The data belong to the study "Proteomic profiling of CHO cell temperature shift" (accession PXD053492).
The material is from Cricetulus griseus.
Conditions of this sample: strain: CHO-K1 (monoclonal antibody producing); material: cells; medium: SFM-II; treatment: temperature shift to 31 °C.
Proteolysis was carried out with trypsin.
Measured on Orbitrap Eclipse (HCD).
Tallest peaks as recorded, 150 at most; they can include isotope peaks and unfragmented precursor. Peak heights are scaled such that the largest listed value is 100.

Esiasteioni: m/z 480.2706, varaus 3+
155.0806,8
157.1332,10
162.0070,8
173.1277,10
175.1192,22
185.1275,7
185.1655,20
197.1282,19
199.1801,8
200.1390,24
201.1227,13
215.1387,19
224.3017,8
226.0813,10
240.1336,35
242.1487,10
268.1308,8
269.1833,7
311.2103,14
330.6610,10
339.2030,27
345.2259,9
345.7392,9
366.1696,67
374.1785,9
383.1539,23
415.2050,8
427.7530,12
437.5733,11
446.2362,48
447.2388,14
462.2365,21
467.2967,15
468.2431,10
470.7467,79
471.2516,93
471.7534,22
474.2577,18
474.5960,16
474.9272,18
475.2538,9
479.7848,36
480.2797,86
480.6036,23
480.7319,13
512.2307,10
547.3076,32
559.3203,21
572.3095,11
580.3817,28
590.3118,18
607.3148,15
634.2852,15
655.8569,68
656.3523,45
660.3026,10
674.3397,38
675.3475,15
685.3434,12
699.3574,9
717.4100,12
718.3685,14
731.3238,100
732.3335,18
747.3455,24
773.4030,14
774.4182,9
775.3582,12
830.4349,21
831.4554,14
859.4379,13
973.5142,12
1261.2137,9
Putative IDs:
  KPAAVLKPGDWEK, confident, 99%
PTMs: none | Chemical formula: C67H107N17O18 | Precursor mass error: -5.6 ppm | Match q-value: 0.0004
Annotation: 462.2365: y3, 634.2852: y5, 731.3238: y6, 366.1696: y6(2+), 859.4379: y7, 655.8569: y12(2+), 437.5733: y12(3+), 467.2967: b5, 580.3817: b6, 345.7392: b7-H2O(2+), 240.1336: int PAA, 242.1487: int AAV, 339.2030: int PAAV, 732.3335: y6 M+1